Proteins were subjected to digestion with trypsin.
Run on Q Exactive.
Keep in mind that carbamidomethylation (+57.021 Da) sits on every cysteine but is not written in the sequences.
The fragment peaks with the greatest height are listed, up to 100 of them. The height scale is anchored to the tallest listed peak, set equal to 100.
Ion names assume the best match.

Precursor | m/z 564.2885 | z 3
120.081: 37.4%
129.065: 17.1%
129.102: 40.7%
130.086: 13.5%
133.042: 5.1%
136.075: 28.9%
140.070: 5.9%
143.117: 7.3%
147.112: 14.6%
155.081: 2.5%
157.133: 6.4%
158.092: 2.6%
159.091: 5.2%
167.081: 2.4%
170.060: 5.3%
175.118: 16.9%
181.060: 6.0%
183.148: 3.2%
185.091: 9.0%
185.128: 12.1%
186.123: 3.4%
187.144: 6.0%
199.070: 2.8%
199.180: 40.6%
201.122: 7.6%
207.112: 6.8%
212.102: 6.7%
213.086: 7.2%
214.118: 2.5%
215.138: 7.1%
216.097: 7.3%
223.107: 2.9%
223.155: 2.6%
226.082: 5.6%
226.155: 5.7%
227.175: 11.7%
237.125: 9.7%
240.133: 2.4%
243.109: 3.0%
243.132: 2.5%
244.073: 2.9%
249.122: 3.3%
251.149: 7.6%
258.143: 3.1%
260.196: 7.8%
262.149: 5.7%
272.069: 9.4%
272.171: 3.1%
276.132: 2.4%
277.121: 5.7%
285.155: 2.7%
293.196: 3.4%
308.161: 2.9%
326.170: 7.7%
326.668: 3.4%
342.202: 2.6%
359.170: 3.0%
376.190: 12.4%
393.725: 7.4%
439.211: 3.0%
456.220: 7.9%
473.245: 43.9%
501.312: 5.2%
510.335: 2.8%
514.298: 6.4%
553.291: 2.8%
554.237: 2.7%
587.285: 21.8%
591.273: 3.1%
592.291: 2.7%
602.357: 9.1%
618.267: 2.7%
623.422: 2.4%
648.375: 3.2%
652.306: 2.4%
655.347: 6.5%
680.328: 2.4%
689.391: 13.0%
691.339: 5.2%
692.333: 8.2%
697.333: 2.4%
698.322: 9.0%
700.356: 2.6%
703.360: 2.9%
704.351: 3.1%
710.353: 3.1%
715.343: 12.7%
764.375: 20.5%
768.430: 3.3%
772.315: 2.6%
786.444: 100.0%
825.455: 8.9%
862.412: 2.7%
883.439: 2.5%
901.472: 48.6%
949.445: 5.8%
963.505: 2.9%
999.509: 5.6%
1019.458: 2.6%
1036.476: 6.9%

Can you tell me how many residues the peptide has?
Its length is 17 residues.

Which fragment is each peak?
y1 +R = 175.118, y2 +S = 262.149, y4 +GG = 376.190, y5 +P = 473.245, y5^2+ = 237.125, y6 +N = 587.285, y7 +Q = 715.343, y8 +F = 862.412, y9 +S = 949.445, y10 +S = 1036.476, b2 +IA = 185.128, y1-17 = 158.092, y4-17 = 359.170, y5-17 = 456.220, y7-18 = 697.333, y7-17 = 698.322, y10-17 = 1019.458, a2 = 157.133, internal PGG = 212.102, internal TGV-18 = 240.133, internal TGV = 258.143, internal AVN = 285.155, imm F = 120.081

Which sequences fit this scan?
IAVNTGVSSFQNPGGSR
Posterior probability: 99%

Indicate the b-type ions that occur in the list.
b2.

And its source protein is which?
ADAM17 (MEDL_63361, A0A8S3VAE9), residues 298 to 314.

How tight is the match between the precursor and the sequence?
m/z calculated: 564.2884. Resulting error: +0.1 ppm.